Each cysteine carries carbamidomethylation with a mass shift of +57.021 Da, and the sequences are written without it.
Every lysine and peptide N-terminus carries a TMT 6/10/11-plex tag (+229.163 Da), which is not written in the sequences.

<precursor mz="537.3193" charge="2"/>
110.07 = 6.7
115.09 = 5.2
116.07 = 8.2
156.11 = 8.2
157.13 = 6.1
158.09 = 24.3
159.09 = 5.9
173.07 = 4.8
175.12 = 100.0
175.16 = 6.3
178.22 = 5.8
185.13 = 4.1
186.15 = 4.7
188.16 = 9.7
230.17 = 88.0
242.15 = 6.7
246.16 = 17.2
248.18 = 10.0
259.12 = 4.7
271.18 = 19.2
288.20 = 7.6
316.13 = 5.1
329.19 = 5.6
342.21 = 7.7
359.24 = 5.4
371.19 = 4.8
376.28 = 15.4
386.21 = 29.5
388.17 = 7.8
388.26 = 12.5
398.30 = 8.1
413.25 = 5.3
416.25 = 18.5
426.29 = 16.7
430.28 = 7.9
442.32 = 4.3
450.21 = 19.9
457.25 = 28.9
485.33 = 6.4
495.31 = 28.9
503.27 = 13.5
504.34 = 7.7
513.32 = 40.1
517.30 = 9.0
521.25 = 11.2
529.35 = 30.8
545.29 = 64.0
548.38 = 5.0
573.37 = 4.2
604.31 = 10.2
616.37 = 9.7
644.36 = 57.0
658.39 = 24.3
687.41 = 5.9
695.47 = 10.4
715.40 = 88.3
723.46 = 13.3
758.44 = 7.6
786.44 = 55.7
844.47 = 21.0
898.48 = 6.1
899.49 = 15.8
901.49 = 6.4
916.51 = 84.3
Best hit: WEVAALR
Est. probability: 0.99
Next best: nothing close
Chemical formula: C47[13C]4H81N12[15N]O12 | Error: +0.8 ppm | Intensity explained: 57% | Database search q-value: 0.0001 | Source protein: Cytochrome b-c1 complex subunit 2, mitochondrial (Uqcrc2, Q9DB77) | Protein positions: 149-155 | Residues the ladder does not order: none
Explained peaks: int. AL-CO (157.13), y1-NH3 (158.09), imm(W) (159.09), y1 (175.12), int. AL (185.13), intact tag (230.17), int. VAA (242.15), y2-NH3 (271.18), y2 (288.20), y3-NH3 (342.21), y3 (359.24), int. EVAA (371.19), a1 (388.26), y4-NH3 (413.25), b1 (416.25), y4 (430.28), a2 (517.30), y5 (529.35), b2 (545.29), a3 (616.37), b3 (644.36), y6 (658.39), a4 (687.41), b4 (715.40), a5 (758.44), b5 (786.44)

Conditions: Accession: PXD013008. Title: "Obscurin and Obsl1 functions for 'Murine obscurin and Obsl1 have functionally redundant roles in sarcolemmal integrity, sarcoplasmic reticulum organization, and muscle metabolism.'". Taxon: Mus musculus. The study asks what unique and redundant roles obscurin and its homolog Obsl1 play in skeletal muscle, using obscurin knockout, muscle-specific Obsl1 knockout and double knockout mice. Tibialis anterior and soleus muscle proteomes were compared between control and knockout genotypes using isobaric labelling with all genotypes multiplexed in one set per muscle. Recorded for this sample: run type: fraction series; material: soleus muscle. Cleaved with trypsin. Spectra from LTQ Orbitrap Elite, fragmentation method HCD.